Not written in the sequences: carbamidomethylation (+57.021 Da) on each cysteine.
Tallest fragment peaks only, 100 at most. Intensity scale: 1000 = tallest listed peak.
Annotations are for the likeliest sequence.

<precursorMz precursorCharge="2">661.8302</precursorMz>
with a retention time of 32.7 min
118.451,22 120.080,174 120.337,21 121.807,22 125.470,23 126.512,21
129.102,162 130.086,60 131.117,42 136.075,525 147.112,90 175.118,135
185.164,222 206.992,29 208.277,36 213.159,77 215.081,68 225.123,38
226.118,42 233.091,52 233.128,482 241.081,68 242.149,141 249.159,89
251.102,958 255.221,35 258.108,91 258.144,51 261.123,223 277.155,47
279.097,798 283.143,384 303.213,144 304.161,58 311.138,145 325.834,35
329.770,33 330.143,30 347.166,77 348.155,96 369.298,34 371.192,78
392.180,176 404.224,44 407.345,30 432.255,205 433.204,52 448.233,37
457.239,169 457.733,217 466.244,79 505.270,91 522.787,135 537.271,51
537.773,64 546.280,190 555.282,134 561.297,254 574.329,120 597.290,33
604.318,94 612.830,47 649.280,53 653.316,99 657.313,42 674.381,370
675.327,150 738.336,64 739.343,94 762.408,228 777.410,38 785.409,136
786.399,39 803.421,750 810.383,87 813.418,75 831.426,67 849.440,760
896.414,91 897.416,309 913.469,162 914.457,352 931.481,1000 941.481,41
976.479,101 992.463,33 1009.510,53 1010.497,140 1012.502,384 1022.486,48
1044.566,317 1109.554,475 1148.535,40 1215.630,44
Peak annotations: 129.102 y1-H2O; 130.086 y1-NH3; 136.075 immonium Y; 147.112 y1; 242.149 internal IQ; 249.159 internal YI-CO; 251.102 a2; 258.108 internal QE; 277.155 internal YI; 279.097 b2; 303.213 y2; 371.192 internal IQE; 392.180 b3; 432.255 y3; 457.239 y7-H2O 2+; 457.733 y7-NH3 2+; 466.244 y7 2+; 522.787 y8 2+; 561.297 y4; 604.318 y9 2+; 649.280 b5; 653.316 p-NH3 2+; 674.381 y5; 785.409 y6-H2O; 786.399 y6-NH3; 803.421 y6; 913.469 y7-H2O; 914.457 y7-NH3; 931.481 y7; 1044.566 y8
Best candidate: DYIQEIEERK (confident, 99%)
Mods: none | Chemical formula: C57H91N15O21 | Monoisotopic mass: 1321.6514 Da | Precursor mass error: -4.2 ppm | Backbone bonds with an ion: 9 of 9 | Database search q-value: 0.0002 | Taxon: Flavobacterium johnsoniae

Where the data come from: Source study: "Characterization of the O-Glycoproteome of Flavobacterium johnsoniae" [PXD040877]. Source organism: Flavobacterium johnsoniae UW101. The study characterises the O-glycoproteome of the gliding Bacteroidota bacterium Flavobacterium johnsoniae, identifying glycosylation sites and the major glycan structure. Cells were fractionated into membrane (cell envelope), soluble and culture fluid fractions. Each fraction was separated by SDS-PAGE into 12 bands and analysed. Experimental condition: strain: UW101; extract: SDS-PAGE gel bands, trypsin digest. The proteins were cleaved with trypsin. Instrument: Orbitrap Fusion Lumos.